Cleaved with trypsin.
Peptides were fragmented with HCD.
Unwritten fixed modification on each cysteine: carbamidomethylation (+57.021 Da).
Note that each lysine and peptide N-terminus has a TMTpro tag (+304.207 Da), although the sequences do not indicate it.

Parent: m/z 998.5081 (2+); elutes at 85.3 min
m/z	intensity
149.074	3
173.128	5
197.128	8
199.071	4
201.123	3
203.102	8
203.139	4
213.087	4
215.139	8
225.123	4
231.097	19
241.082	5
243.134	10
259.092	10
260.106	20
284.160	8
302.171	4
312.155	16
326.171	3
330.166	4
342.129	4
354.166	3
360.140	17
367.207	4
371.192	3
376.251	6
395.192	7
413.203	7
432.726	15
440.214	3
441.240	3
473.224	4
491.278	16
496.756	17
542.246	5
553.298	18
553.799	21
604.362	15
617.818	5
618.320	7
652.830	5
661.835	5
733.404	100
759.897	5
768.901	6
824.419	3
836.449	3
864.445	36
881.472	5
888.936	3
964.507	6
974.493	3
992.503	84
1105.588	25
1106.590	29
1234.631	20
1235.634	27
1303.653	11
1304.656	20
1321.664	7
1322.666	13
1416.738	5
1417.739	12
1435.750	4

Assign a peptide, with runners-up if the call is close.
ADLEMQIESLTEELA
Certainty: 99%
Not ruled out: -

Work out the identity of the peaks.
mz,ion
173.128,SL-28 internal
197.128,LT-18 internal
201.123,SL internal
203.102,TE-28 internal
203.139,y2
213.087,TE-18 internal
215.139,LT internal
225.123,LE-18 internal
231.097,TE internal
241.082,EE-18 internal
243.134,LE internal
259.092,EE internal
260.106,MQ internal
284.160,SLT-18 internal
302.171,SLT internal
312.155,IES-18 internal
330.166,IES internal
342.129,TEE-18 internal
360.140,TEE internal
371.192,QIE internal
376.251,b1
473.224,LTEE internal
491.278,b2
604.362,b3
733.404,b4
836.449,a5
864.445,b5
964.507,a6
974.493,b6-18
992.503,b6
1105.588,b7
1106.590,b7 13C
1234.631,b8
1235.634,b8 13C
1303.653,b9-18
1321.664,b9
1416.738,b10-18